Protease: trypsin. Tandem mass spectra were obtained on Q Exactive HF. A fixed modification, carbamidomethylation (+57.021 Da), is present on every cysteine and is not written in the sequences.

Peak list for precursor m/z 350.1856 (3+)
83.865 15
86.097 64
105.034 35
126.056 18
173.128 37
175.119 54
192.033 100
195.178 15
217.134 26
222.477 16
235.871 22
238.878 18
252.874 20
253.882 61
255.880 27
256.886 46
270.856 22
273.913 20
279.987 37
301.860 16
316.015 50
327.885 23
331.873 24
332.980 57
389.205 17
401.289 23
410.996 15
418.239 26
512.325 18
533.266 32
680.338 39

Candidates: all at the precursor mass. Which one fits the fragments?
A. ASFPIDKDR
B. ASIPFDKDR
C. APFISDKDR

The answer is B. For the b and y ions, the match counts are 3 for A, 5 for B and 3 for C.

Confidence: confident, 99%
Assigned peaks: L/I immonium (86.097) | y1 (175.119) | y6(2+) (389.205) | y3 (418.239) | y4 (533.266) | y5 (680.338)